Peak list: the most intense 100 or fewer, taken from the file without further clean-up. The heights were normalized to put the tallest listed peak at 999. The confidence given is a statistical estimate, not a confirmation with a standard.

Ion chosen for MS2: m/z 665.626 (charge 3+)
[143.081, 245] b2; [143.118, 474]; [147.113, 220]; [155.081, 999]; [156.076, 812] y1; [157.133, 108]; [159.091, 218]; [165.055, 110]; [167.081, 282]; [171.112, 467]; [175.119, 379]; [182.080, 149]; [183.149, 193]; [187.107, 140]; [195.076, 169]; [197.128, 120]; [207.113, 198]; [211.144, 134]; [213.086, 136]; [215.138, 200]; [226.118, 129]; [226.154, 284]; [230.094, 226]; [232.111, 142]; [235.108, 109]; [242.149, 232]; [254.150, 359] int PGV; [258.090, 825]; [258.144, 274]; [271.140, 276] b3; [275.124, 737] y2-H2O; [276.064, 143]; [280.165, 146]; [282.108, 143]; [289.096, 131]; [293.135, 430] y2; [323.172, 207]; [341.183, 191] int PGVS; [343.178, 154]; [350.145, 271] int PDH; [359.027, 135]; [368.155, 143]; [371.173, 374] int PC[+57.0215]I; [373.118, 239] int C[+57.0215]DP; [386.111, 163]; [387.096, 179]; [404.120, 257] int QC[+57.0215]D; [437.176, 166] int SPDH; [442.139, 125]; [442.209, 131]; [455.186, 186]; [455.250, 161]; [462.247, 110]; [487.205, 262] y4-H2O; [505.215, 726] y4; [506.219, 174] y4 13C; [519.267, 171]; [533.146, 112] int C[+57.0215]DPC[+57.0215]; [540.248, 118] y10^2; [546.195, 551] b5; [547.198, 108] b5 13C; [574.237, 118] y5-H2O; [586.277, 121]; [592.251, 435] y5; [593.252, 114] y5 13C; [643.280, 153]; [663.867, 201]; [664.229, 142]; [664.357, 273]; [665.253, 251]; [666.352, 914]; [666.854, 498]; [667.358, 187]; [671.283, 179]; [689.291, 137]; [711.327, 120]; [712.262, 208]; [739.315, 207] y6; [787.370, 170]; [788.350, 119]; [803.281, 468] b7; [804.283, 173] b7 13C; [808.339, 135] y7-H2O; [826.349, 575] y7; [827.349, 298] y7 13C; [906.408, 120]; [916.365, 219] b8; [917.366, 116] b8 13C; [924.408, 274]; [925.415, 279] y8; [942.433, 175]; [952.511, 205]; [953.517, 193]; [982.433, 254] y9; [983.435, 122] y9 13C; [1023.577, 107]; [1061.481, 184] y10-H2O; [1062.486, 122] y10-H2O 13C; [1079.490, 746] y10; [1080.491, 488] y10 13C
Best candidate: AAQC[+57.0215]DPC[+57.0215]IPGVSFSPDHH [0.99]
Calculated monoisotopic mass: 1993.8411 Da
Cleavages seen: 13 of 17
From protein: CD27 antigen (CD27, P26842)
Organism: Homo sapiens
Measured neutral mass: 1993.856 Da
Order not shown by the fragments: C4-D5, P6-C7, P15-D16

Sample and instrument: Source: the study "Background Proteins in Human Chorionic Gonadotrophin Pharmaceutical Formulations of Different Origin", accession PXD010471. The origin of the sample is Homo sapiens. The digestion used trypsin. Recorded with HCD fragmentation (instrument: Q Exactive).